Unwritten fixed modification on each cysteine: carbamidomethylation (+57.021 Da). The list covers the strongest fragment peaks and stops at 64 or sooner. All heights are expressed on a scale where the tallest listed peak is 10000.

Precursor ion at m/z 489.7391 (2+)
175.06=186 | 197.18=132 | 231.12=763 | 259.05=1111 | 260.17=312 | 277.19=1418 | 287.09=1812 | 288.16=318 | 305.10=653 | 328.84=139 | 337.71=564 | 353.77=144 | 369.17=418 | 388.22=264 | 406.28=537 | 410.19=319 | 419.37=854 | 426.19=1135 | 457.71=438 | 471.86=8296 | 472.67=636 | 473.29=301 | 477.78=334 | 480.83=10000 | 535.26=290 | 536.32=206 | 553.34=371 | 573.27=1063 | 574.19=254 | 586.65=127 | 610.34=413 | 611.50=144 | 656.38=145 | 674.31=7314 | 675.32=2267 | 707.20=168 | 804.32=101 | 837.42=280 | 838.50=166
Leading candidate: [+42.0106]-VYTM[+15.9949]GPPR 80%
Fragment ions:
- 175.06: y1
- 277.19: a2
- 287.09: b2-H2O
- 305.10: b2
- 337.71: y6²⁺
- 369.17: y3
- 388.22: b3-H2O
- 406.28: b3
- 410.19: y7-H2O²⁺
- 419.37: y7²⁺
- 426.19: y4
- 480.83: precursor-H2O²⁺
- 535.26: b4-H2O
- 553.34: b4
- 573.27: y5
- 574.19: y5 isotope
- 610.34: b5
- 611.50: b5 isotope
- 674.31: y6
- 675.32: y6 isotope
- 804.32: b7
- 837.42: y7
- 838.50: y7 isotope

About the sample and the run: Sampled organism(s): Homo sapiens. Experimental condition: strain: MCF-7; material: cells; extract: immunoprecipitate, in-gel trypsin digest. Digestion: trypsin. MS2 resolution: low (0.5 m/z tolerance).